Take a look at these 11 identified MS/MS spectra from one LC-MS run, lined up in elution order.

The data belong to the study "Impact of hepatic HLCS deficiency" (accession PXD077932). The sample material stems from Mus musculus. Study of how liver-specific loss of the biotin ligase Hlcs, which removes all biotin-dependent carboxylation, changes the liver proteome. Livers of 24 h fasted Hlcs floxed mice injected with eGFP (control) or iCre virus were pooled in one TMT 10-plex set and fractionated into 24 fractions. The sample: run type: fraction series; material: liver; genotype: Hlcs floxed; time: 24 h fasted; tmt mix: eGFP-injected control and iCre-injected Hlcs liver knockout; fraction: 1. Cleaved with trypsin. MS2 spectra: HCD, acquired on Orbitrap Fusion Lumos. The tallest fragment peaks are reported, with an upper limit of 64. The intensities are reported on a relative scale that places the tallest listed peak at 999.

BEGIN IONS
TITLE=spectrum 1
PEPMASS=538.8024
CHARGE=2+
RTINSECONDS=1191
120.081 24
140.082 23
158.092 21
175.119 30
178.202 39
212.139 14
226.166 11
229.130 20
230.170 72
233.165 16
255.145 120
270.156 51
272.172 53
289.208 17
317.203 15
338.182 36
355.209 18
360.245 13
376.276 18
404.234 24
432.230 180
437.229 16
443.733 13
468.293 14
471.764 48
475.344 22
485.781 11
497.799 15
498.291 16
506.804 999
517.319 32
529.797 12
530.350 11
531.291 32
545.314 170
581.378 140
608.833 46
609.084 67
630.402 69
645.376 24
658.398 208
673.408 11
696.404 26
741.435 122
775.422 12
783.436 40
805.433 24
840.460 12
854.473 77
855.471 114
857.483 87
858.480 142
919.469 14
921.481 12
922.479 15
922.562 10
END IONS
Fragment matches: 175.119 (y1 +R), 272.172 (y2 +P), 645.376 (y5 +LLM[Oxidation]), 317.203 (b1 +[TMT6plex]-S), 432.230 (b2 +D), 545.314 (b3 +L), 658.398 (b4 +L), 805.433 (b5 +M[Oxidation]), 158.092 (y1-NH3), 255.145 (y2-NH3), 355.209 (y3-CH4SO), 468.293 (y4-CH4SO), 581.378 (y5-CH4SO), 696.404 (y6-CH4SO), 741.435 (b5-CH4SO), 289.208 (a1), 404.234 (a2), 517.319 (a3), 630.402 (a4), 506.804 (prec-CH4SO++), 529.797 (prec-H2O++), 230.170 (intact tag)
Call: [TMT6plex]-SDLLM[Oxidation]PR
Confidence: secure
Elemental formula: C43[13C]4H82N11[15N]O14S
Error: +0.3 ppm
Observed mass: 1075.590 Da
Order not shown by the fragments: none

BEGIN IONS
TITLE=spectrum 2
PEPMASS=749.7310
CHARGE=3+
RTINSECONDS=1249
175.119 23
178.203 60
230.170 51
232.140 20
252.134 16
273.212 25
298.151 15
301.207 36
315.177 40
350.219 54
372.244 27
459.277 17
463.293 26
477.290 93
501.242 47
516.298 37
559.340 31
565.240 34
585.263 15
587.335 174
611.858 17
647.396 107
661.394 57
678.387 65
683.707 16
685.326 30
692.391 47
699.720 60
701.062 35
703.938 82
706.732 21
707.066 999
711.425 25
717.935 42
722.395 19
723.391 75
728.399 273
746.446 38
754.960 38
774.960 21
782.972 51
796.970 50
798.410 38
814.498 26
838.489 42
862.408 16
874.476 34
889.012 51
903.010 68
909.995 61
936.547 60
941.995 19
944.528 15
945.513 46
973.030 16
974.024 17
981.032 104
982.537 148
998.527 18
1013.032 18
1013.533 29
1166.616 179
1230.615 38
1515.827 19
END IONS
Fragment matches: 175.119 (y1 +R), 232.140 (y2 +G), 301.207 (b1 +[TMT6plex]-A), 372.244 (b2 +A), 459.277 (b3 +S), 516.298 (b4 +G), 587.335 (b5 +A), 477.290 (b8++ +PLR), 611.858 (b11++ +PAT), 661.394 (b12++ +V), 717.935 (b13++ +L), 746.446 (b14++ +G), 796.970 (b15++ +T), 315.177 (y3-CH4SO), 862.408 (y8-CH4SO), 1230.615 (y12-CH4SO), 936.547 (b8-NH3), 273.212 (a1), 559.340 (a5), 728.399 (prec-CH4SO+++), 230.170 (intact tag)
Call: [TMT6plex]-AASGAPLRPATVLGTM[Oxidation]EM[Oxidation]GR
Confidence: secure
Elemental formula: C91[13C]4H164N27[15N]O30S2
Error: -0.1 ppm
Observed mass: 2246.171 Da
Order not shown by the fragments: P6-R8, P9-T11, M16-M18

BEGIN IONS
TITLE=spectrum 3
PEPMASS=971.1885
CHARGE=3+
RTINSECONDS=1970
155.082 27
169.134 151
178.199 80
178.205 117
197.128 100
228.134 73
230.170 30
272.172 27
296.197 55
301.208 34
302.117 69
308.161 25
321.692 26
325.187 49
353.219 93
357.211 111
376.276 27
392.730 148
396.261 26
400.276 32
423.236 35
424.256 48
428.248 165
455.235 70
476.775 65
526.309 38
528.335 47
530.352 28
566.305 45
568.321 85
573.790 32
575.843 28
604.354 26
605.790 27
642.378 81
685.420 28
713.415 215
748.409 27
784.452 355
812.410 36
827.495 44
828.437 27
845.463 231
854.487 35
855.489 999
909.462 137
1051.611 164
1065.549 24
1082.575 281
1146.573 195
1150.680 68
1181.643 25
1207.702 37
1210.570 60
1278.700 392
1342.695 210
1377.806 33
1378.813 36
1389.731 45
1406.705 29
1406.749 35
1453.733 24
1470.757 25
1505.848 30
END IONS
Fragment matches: 272.172 (y2 +PR), 568.321 (y5 +PQA), 812.410 (y7 +PM[Oxidation]), 909.462 (y8 +P), 455.235 (y8++), 1210.570 (y11 +PGM[Oxidation]), 605.790 (y11++), 1406.705 (y13 +PV), 301.208 (b1 +[TMT6plex]-A), 400.276 (b2 +V), 528.335 (b3 +Q), 642.378 (b5 +GG), 713.415 (b6 +A), 784.452 (b7 +A), 855.489 (b8 +A), 1051.611 (b10 +PV), 1150.680 (b11 +V), 1207.702 (b12 +G), 1377.806 (b14 +AV), 748.409 (y7-CH4SO), 845.463 (y8-CH4SO), 423.236 (y8-CH4SO++), 1146.573 (y11-CH4SO), 573.790 (y11-CH4SO++), 1342.695 (y13-CH4SO), 1470.757 (y14-CH4SO), 685.420 (a6), 827.495 (a8), 155.082 (internal PG), 169.134 (internal PV-CO), 197.128 (internal PV), 228.134 (internal VQ), 296.197 (internal PVV), 302.117 (internal PGM[Oxidation]), 325.187 (internal VQP), 353.219 (internal PVVG), 424.256 (internal VQPV), 230.170 (intact tag), 1378.813 (b14 iso1)
Call: [TMT6plex]-AVQGGAAAPVVGAVQPVPGM[Oxidation]PPM[Oxidation]PQAPR
Confidence: secure
Elemental formula: C125[13C]4H212N35[15N]O36S2
Error: +0.9 ppm
Observed mass: 2910.544 Da
Order not shown by the fragments: P9-V10, A13-V14, P16-V17, P18-M20, P22-M23, P24-A26, P27-R28

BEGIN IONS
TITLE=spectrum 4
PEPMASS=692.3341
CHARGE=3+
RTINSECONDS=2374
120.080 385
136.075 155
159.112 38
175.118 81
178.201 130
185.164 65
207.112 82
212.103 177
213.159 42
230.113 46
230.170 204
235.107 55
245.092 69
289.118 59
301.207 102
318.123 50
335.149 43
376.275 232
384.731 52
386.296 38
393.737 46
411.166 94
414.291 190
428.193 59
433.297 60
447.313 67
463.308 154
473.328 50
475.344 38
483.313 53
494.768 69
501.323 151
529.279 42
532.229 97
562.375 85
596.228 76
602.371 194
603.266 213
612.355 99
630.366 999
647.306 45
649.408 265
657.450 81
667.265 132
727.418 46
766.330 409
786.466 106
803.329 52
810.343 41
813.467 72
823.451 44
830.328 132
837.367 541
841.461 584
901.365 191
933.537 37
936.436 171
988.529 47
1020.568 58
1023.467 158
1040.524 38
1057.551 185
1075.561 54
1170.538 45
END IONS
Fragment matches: 175.118 (y1 +R), 335.149 (y2 +C[Carbamidomethyl]), 596.228 (y4 +NM[Oxidation]), 667.265 (y5 +A), 830.328 (y6 +Y), 901.365 (y7 +A), 301.207 (b1 +[TMT6plex]-A), 414.291 (b2 +I), 501.323 (b3 +S), 630.366 (b4 +E), 727.418 (b5 +P), 841.461 (b6 +N), 988.529 (b7 +F), 1075.561 (b8 +S), 318.123 (y2-NH3), 532.229 (y4-CH4SO), 603.266 (y5-CH4SO), 766.330 (y6-CH4SO), 837.367 (y7-CH4SO), 936.436 (y8-CH4SO), 1023.467 (y9-CH4SO), 1170.538 (y10-CH4SO), 483.313 (b3-H2O), 612.355 (b4-H2O), 823.451 (b6-H2O), 1057.551 (b8-H2O), 386.296 (a2), 473.328 (a3), 602.371 (a4), 813.467 (a6), 207.112 (internal FS-CO), 212.103 (internal PN), 235.107 (internal FS), 120.080 (immonium F), 136.075 (immonium Y), 230.170 (intact tag)
Call: [TMT6plex]-AISEPNFSVAYANM[Oxidation]C[Carbamidomethyl]R
Confidence: secure
Elemental formula: C86[13C]4H140N23[15N]O28S2
Error: -0.5 ppm
Observed mass: 2073.980 Da
Order not shown by the fragments: N13-M14

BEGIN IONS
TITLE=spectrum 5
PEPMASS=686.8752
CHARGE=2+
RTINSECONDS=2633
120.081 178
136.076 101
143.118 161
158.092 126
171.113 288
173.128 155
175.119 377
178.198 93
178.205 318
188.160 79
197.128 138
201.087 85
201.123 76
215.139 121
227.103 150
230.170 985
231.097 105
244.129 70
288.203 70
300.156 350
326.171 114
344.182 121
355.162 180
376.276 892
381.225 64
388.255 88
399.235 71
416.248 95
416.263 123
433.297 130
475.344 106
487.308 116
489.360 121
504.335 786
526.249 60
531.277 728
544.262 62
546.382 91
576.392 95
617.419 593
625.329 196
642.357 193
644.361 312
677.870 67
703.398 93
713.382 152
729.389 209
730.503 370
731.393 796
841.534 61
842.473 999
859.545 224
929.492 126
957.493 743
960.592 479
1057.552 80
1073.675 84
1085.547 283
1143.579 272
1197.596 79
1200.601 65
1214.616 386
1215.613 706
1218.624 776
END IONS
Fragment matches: 175.119 (y1 +R), 288.203 (y2 +I), 416.263 (y3 +Q), 642.357 (y5 +PE), 729.389 (y6 +S), 842.473 (y7 +L), 416.248 (b1 +[TMT6plex]-W), 531.277 (b2 +D), 644.361 (b3 +L), 731.393 (b4 +S), 957.493 (b6 +PE), 1085.547 (b7 +Q), 158.092 (y1-NH3), 399.235 (y3-NH3), 625.329 (y5-NH3), 713.382 (b4-H2O), 388.255 (a1), 703.398 (a4), 929.492 (a6), 1057.552 (a7), 677.870 (prec-H2O++), 355.162 (internal PEQ), 230.170 (intact tag)
Call: [TMT6plex]-WDLSPEQIR
Confidence: secure
Elemental formula: C59[13C]4H98N15[15N]O18
Error: +0.6 ppm
Observed mass: 1371.736 Da
Order not shown by the fragments: P5-E6

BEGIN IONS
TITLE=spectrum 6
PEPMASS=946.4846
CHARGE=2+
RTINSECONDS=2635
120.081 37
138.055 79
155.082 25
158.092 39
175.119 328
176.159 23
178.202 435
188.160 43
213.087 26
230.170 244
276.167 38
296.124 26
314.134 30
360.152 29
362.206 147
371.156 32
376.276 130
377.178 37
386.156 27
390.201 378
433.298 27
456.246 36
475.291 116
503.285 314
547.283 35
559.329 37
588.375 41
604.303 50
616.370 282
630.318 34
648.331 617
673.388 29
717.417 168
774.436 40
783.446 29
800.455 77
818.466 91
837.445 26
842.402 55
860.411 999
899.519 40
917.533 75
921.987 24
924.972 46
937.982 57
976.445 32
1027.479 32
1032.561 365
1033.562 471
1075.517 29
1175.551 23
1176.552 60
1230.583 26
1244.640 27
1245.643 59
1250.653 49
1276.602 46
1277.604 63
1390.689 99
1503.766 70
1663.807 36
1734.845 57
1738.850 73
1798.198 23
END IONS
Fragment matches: 175.119 (y1 +R), 377.178 (y3 +SD), 547.283 (y5 +GI), 648.331 (y6 +T), 860.411 (y8 +PD), 1175.551 (y11 +TVD), 1276.602 (y12 +T), 390.201 (b1 +[TMT6plex]-C[Carbamidomethyl]), 503.285 (b2 +L), 616.370 (b3 +L), 717.417 (b4 +T), 818.466 (b5 +T), 917.533 (b6 +V), 1032.561 (b7 +D), 1244.640 (b9 +PD), 158.092 (y1-NH3), 360.152 (y3-NH3), 630.318 (y6-H2O), 842.402 (y8-H2O), 800.455 (b5-H2O), 899.519 (b6-H2O), 362.206 (a1), 475.291 (a2), 588.375 (a3), 213.087 (internal DP), 296.124 (internal PDT-H2O), 314.134 (internal PDT), 371.156 (internal PDTG), 230.170 (intact tag), 1033.562 (b7 iso1), 1277.604 (y12 iso1)
Call: [TMT6plex]-C[Carbamidomethyl]LLTTVDPDTGISDR
Confidence: secure
Elemental formula: C76[13C]4H135N20[15N]O29S
Error: -0.7 ppm
Observed mass: 1890.955 Da
Order not shown by the fragments: P8-D9, G11-I12, S13-D14

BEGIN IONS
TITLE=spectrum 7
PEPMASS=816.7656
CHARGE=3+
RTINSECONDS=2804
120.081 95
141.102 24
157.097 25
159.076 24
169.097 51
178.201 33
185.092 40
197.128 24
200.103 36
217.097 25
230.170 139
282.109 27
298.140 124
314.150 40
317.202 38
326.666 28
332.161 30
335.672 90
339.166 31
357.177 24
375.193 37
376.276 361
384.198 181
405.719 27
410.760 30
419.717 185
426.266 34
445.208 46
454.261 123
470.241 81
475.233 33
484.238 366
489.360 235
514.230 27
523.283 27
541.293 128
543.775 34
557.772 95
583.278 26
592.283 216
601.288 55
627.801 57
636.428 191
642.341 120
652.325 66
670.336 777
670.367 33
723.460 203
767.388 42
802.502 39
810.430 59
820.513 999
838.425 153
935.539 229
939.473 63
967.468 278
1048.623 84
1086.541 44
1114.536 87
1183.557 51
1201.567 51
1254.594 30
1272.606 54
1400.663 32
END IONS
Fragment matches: 376.276 (y1 +K[TMT6plex]), 489.360 (y2 +I), 636.428 (y3 +F), 723.460 (y4 +S), 820.513 (y5 +P), 410.760 (y5++), 935.539 (y6 +D), 1048.623 (y7 +L), 317.202 (b1 +[TMT6plex]-S), 454.261 (b2 +H), 541.293 (b3 +S), 670.336 (b4 +E), 335.672 (b4++), 767.388 (b5 +P), 384.198 (b5++), 838.425 (b6 +A), 419.717 (b6++), 967.468 (b7 +E), 484.238 (b7++), 1114.536 (b8 +F), 557.772 (b8++), 1201.567 (b9 +S), 601.288 (b9++), 1272.606 (b10 +A), 1400.663 (b11 +Q), 802.502 (y5-H2O), 523.283 (b3-H2O), 652.325 (b4-H2O), 326.666 (b4-H2O++), 375.193 (b5-H2O++), 475.233 (b7-H2O++), 1183.557 (b9-H2O), 592.283 (b9-H2O++), 1254.594 (b10-H2O), 627.801 (b10-H2O++), 426.266 (a2), 642.341 (a4), 810.430 (a6), 939.473 (a7), 1086.541 (a8), 141.102 (internal PA-CO), 157.097 (internal PS-CO), 159.076 (internal SA), 169.097 (internal PA), 185.092 (internal PS), 200.103 (internal AQ), 298.140 (internal EPA), 314.150 (internal PSF-H2O), 332.161 (internal PSF), 357.177 (internal QLD), 445.208 (internal PAEF), 120.081 (immonium F), 230.170 (intact tag)
Call: [TMT6plex]-SHSEPAEFSAQLDPSFIK[TMT6plex]
Confidence: secure
Elemental formula: C105[13C]8H172N24[15N]2O34
Error: +0.5 ppm
Observed mass: 2447.275 Da
Order not shown by the fragments: none

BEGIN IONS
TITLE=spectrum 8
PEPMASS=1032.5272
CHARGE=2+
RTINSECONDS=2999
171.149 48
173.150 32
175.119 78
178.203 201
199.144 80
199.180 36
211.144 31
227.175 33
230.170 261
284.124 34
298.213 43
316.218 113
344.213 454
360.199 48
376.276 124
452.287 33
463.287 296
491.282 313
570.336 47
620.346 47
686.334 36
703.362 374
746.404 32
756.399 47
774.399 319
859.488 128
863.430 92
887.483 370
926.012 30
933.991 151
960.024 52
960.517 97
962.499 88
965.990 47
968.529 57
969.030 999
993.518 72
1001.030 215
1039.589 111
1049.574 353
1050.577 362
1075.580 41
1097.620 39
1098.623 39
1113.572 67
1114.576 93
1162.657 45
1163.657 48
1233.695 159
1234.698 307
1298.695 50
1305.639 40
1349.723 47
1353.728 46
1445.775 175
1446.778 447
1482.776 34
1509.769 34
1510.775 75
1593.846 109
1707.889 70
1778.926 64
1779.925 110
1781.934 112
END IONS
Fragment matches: 175.119 (y1 +R), 344.213 (b1 +[TMT6plex]-N), 491.282 (b2 +F), 703.362 (b4 +PD), 774.399 (b5 +A), 887.483 (b6 +I), 1097.620 (b8 +PL), 570.336 (y5-CH4SO), 756.399 (y7-CH4SO), 1113.572 (y10-CH4SO), 1509.769 (y14-CH4SO), 686.334 (b4-NH3), 316.218 (a1), 463.287 (a2), 746.404 (a5), 859.488 (a6), 284.124 (internal PDA), 230.170 (intact tag), 1098.623 (b8 iso1), 1114.576 (y10-CH4SO iso1)
Call: [TMT6plex]-NFPDAIPLM[Oxidation]GEQALM[Oxidation]R
Confidence: probable
Elemental formula: C87[13C]4H147N22[15N]O27S2
Error: +0.8 ppm
Observed mass: 2063.040 Da
Order not shown by the fragments: P3-D4, P7-L8, M9-M15

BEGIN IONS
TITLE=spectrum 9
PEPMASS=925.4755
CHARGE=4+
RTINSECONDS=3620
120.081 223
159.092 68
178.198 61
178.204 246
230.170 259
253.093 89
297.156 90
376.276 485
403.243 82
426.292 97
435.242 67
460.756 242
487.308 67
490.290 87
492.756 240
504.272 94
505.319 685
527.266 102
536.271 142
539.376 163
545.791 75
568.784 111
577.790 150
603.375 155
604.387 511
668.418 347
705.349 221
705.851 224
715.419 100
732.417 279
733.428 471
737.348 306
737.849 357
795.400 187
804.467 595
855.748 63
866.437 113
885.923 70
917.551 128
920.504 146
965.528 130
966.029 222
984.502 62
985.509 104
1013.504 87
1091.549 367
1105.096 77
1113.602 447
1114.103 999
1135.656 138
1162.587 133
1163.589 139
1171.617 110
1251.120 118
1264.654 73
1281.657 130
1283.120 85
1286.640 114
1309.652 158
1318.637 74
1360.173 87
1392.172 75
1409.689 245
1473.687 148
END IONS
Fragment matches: 376.276 (y1 +K[TMT6plex]), 505.319 (y2 +E), 604.387 (y3 +V), 733.428 (y4 +E), 804.467 (y5 +A), 917.551 (y6 +L), 1135.656 (y8 +AF), 965.528 (y15++), 1113.602 (y18++ +PAQ), 490.290 (b2 +[TMT6plex]-M[Oxidation]L), 603.375 (b3 +I), 732.417 (b4 +E), 435.242 (b5++ +H), 984.502 (b6 +D), 492.756 (b6++), 536.271 (b7++ +S), 1473.687 (b10 +TWD), 737.348 (b10++), 487.308 (y2-H2O), 715.419 (y4-H2O), 1105.096 (y18-NH3++), 426.292 (b2-CH4SO), 539.376 (b3-CH4SO), 668.418 (b4-CH4SO), 920.504 (b6-CH4SO), 527.266 (b7-H2O++), 577.790 (b8-H2O++), 1409.689 (b10-CH4SO), 253.093 (internal HD), 297.156 (internal PAQ), 120.081 (immonium F), 159.092 (immonium W), 230.170 (intact tag), 737.849 (b10++ iso1), 966.029 (y15++ iso1), 1114.103 (y18++ iso1)
Call: [TMT6plex]-M[Oxidation]LIEHDSTWDPAQPPRDLTDAFLAEVEK[TMT6plex]
Confidence: secure
Elemental formula: C159[13C]8H258N38[15N]2O52S
Error: +0.7 ppm
Observed mass: 3697.873 Da
Order not shown by the fragments: M1-L2, T8-D10, P11-Q13, P14-D20, A21-F22

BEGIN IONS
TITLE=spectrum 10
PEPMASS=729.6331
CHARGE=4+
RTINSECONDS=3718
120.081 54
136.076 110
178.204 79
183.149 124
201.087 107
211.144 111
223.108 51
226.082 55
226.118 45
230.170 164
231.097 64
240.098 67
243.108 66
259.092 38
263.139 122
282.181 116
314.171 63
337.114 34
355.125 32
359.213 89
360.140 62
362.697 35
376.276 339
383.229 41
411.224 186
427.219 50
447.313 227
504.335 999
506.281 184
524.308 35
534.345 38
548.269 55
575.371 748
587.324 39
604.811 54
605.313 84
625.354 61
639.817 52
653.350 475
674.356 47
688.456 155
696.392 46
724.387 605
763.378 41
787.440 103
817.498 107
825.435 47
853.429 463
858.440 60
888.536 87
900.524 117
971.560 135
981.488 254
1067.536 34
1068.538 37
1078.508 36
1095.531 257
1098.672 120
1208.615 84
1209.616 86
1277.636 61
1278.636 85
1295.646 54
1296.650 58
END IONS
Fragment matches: 376.276 (y1 +K[TMT6plex]), 447.313 (y2 +A), 504.335 (y3 +G), 575.371 (y4 +A), 688.456 (y5 +I), 817.498 (y6 +E), 888.536 (y7 +A), 1098.672 (y9 +PL), 359.213 (b1 +[TMT6plex]-E), 506.281 (b2 +F), 653.350 (b3 +F), 724.387 (b4 +A), 853.429 (b5 +E), 981.488 (b6 +Q), 1095.531 (b7 +N), 1208.615 (b8 +L), 1295.646 (b9 +S), 1078.508 (b7-NH3), 1277.636 (b9-H2O), 625.354 (a3), 696.392 (a4), 825.435 (a5), 1067.536 (a7), 183.149 (internal PL-CO), 201.087 (internal AE), 211.144 (internal PL), 231.097 (internal TE), 243.108 (internal QN), 259.092 (internal EE), 282.181 (internal PLA), 314.171 (internal LAE), 360.140 (internal TEE), 411.224 (internal EPLA), 524.308 (internal PLAEI), 120.081 (immonium F), 136.076 (immonium Y), 230.170 (intact tag), 1068.538 (a7 iso1), 1209.616 (b8 iso1), 1278.636 (b9-H2O iso1), 1296.650 (b9 iso1)
Call: [TMT6plex]-EFFAEQNLSYTEEPLAEIAGAK[TMT6plex]
Confidence: secure
Elemental formula: C127[13C]8H205N27[15N]2O42
Error: +0.9 ppm
Observed mass: 2914.503 Da
Order not shown by the fragments: Y10-E13, P14-L15

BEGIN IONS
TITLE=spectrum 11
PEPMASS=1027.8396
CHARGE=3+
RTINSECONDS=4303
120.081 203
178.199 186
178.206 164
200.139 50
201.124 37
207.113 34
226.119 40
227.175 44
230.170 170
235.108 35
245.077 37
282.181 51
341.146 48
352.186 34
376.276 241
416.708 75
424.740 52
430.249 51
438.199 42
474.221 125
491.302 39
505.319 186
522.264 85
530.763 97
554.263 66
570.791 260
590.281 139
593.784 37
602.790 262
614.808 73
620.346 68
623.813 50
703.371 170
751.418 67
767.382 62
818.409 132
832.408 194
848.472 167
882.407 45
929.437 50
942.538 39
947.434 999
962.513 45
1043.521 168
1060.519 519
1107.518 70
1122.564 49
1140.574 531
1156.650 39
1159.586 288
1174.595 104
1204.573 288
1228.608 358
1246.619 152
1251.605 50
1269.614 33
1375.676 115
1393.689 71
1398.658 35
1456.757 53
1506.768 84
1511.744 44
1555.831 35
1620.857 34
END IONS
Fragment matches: 376.276 (y1 +K[TMT6plex]), 505.319 (y2 +E), 620.346 (y3 +D), 767.382 (y4 +M[Oxidation]), 882.407 (y5 +D), 1107.518 (y7 +PQ), 554.263 (y7++), 1204.573 (y8 +P), 602.790 (y8++), 430.249 (b2 +[TMT6plex]-AE), 590.281 (b3 +C[Carbamidomethyl]), 703.371 (b4 +L), 832.408 (b5 +E), 947.434 (b6 +D), 1060.519 (b7 +L), 1159.586 (b8 +V), 1246.619 (b9 +S), 1393.689 (b10 +F), 1506.768 (b11 +I), 818.409 (y5-CH4SO), 1043.521 (y7-CH4SO), 522.264 (y7-CH4SO++), 1140.574 (y8-CH4SO), 570.791 (y8-CH4SO++), 593.784 (y8-H2O++), 1269.614 (y9-CH4SO), 1398.658 (y10-CH4SO), 1511.744 (y11-CH4SO), 1228.608 (b9-H2O), 1375.676 (b10-H2O), 207.113 (internal SF-CO), 226.119 (internal PQ), 227.175 (internal II), 235.108 (internal SF), 245.077 (internal ED), 341.146 (internal PQD), 438.199 (internal PPQD), 120.081 (immonium F), 230.170 (intact tag)
Call: [TMT6plex]-AEC[Carbamidomethyl]LEDLVSFIIEEPPQDM[Oxidation]DEK[TMT6plex]
Confidence: secure
Elemental formula: C128[13C]8H215N27[15N]2O47S2
Error: -0.2 ppm
Observed mass: 3080.497 Da
Order not shown by the fragments: A1-E2, I12-E14, P16-Q17